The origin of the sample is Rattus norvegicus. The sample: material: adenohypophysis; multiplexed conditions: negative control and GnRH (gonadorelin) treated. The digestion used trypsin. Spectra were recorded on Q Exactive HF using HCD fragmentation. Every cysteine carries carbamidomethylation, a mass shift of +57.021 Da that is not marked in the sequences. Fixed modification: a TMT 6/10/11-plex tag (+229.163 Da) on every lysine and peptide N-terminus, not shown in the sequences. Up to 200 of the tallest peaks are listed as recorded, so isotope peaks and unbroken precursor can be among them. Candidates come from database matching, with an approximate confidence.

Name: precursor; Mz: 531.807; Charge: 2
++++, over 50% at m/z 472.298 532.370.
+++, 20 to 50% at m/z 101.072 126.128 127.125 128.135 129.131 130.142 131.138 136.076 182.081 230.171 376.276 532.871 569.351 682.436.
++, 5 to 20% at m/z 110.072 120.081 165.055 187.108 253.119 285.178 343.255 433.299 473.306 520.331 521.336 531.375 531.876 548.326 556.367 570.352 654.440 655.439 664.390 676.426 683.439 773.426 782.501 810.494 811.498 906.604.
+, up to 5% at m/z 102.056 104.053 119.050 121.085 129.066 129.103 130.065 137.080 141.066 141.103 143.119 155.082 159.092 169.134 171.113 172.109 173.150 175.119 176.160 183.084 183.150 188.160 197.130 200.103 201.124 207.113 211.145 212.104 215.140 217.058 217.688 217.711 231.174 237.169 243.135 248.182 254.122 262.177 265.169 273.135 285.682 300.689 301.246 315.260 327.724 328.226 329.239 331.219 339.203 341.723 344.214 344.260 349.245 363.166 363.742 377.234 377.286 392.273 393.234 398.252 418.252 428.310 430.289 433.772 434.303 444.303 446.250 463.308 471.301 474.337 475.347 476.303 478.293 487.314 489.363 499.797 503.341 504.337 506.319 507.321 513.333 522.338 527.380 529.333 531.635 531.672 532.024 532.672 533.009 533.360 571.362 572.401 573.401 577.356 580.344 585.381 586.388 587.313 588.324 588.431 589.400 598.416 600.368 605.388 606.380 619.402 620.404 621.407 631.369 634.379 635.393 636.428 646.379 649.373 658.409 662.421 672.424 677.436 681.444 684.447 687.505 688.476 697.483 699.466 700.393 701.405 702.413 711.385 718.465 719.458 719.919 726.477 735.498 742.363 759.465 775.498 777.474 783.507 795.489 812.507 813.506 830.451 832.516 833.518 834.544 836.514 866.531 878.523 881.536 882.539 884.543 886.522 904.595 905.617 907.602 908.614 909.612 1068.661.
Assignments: y1 +Y at 182.081, y2 +A at 253.119, b1 +L at 343.255, b2 +E at 472.298, b3 +P at 569.351, b4 +L at 682.436, b5 +Q at 810.494, b6 +A at 881.536, y3-H2O at 363.166, a1 at 315.260, a2 at 444.303, a4 at 654.440, a5 at 782.501, int(PLQ) at 339.203, imm Q at 101.072, imm E at 102.056, imm Y at 136.076, cleaved tag at 230.171, reporter at 126.128, reporter at 127.125, reporter at 128.135, reporter at 129.131, reporter at 130.142, reporter at 131.138, imm Y iso1 at 137.080, y1 iso1 at 183.084, cleaved tag iso1 at 231.174, y2 iso1 at 254.122, b1 iso1 at 344.260, b2 iso1 at 473.306, b3 iso1 at 570.352, a4 iso1 at 655.439, b4 iso1 at 683.439, b4 iso2 at 684.447, a5 iso1 at 783.507, b5 iso1 at 811.498, b5 iso2 at 812.507, b5 iso3 at 813.506, b6 iso1 at 882.539
ID: LEPLQAY
Probability: 0.98
Also possible: none
Modifications: only the fixed ones
Elemental formula: C47[13C]4H80N9[15N]O14
Calculated mass: 1061.5960 Da
Matched intensity: 47%
Bond coverage: 6 of 6
Protein's organism: Rattus norvegicus
Precursor neutral mass: 1061.599 Da
Residues whose order the peaks leave open: none